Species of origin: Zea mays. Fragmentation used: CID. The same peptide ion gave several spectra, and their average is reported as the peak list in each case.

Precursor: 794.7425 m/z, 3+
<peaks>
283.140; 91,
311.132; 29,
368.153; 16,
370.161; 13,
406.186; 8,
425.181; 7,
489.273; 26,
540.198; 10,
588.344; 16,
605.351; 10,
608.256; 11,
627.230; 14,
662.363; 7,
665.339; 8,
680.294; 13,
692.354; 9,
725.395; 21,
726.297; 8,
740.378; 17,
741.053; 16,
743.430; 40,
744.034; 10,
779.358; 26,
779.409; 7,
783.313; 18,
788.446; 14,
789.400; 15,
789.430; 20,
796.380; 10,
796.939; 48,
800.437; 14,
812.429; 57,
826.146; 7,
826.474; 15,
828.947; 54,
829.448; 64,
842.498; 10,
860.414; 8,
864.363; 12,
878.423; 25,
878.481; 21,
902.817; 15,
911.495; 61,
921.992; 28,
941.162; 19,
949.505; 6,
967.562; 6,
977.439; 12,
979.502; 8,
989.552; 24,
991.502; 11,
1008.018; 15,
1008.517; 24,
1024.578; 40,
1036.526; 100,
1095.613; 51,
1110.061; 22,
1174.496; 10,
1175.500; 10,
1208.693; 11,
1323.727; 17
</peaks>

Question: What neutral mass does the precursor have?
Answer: 2381.206 Da, from (m/z − 1.00728) × 3.

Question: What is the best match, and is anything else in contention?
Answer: YFGGDSVGYLDIALVSHVGWVK, 99%

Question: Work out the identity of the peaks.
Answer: y4 = 489.273; y5 = 588.344; y6 = 725.395; y7 = 812.429; y8 = 911.495; y9 = 1024.578; y10 = 1095.613; y11 = 1208.693; y12 = 1323.727; y12²⁺ = 662.363; y14²⁺ = 800.437; y15²⁺ = 828.947; y16²⁺ = 878.481; y17²⁺ = 921.992; y18²⁺ = 979.502; y19²⁺ = 1008.018; y20²⁺ = 1036.526; y21²⁺ = 1110.061; y21³⁺ = 740.378; b2 = 311.132; b3 = 368.153; b4 = 425.181; b5 = 540.198; b6 = 627.230; b7 = 726.297; b8 = 783.313; b11 = 1174.496; a2 = 283.140; y15²⁺ M+1 = 829.448; y19²⁺ M+1 = 1008.517; b11 M+1 = 1175.500